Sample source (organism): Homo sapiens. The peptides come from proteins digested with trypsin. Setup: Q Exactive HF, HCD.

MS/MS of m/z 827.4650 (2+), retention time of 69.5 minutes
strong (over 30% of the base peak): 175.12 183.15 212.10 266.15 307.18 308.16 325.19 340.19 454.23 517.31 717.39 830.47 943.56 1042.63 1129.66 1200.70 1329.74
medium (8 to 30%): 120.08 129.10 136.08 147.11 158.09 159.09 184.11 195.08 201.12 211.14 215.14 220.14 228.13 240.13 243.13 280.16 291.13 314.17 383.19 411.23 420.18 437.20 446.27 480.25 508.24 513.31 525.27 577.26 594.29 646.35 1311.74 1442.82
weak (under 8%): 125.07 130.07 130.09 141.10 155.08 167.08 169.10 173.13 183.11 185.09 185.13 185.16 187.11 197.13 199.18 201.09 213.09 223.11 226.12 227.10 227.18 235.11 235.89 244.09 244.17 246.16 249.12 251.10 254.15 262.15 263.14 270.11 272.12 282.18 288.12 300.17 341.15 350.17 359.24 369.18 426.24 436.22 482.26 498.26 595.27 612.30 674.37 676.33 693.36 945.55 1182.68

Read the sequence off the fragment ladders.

The precursor has m/z 827.4650 and charge 2+, which gives a neutral mass of 1652.915 Da.

Take water plus a proton (19.018) as the start and read the y series from the C-terminus:
y1 175.12: +156.10 = R
y2 246.16: +71.04 = A
y3 359.24: +113.08 = L/I
y4 446.27: +87.03 = S
y5 517.31: +71.04 = A
y6 646.35: +129.04 = E
y7 717.39: +71.04 = A
y8 830.47: +113.08 = L/I
y9 943.56: +113.09 = L/I
y10 1042.63: +99.07 = V
y11 1129.66: +87.03 = S
y12 1200.70: +71.04 = A
y13 1329.74: +129.04 = E
y14 1442.82: +113.08 = L/I
Delta (MH+ - last y): 211.10 = a gap (could be N + P, in either order)

The b-ion series, read from the N-terminus, with a start of 1.007 (one proton):
b2 212.10: +211.09 = a gap (could be N + P, in either order)
b3 325.19: +113.09 = L/I
b4 454.23: +129.04 = E
b5 525.27: +71.04 = A
b6 612.30: +87.03 = S

From these steps alone: <gap 211.09>LEASVLLAEASLAR. Mass does not tell L from I, so L stands for either.

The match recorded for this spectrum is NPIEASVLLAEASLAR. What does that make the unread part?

211.09 Da is NP, whose residues add up to 211.096.
Peptide mass: 1652.910 Da (calculated).

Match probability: 99%
Peak labels: [(158.09, "y1-17"), (169.10, "int(SV-18)"), (173.13, "int(SL-28)"), (175.12, "y1"), (183.11, "int(SL-18)"), (183.15, "int(PI-28)"), (184.11, "a2"), (185.13, "int(LA)"), (187.11, "int(SV)"), (195.08, "b2-17"), (199.18, "int(LL-28)"), (201.09, "int(EA)"), (201.12, "int(SL)"), (211.14, "int(PI)"), (212.10, "b2"), (215.14, "int(IE-28)"), (227.18, "int(LL)"), (243.13, "int(IE)"), (246.16, "y2"), (270.11, "int(EAS-18)"), (272.12, "int(AEA)"), (288.12, "int(EAS)"), (307.18, "b3-18"), (308.16, "b3-17"), (314.17, "int(IEA)"), (325.19, "b3"), (340.19, "int(PIE)"), (359.24, "y3"), (411.23, "int(PIEA)"), (426.24, "a4"), (436.22, "b4-18"), (437.20, "b4-17"), (446.27, "y4"), (454.23, "b4"), (498.26, "int(PIEAS)"), (508.24, "b5-17"), (517.31, "y5"), (525.27, "b5"), (594.29, "b6-18"), (595.27, "b6-17"), (612.30, "b6"), (646.35, "y6"), (693.36, "b7-18"), (717.39, "y7"), (830.47, "y8"), (943.56, "y9"), (1042.63, "y10"), (1129.66, "y11"), (1182.68, "y12-18"), (1200.70, "y12"), (1311.74, "y13-18"), (1329.74, "y13"), (1442.82, "y14")]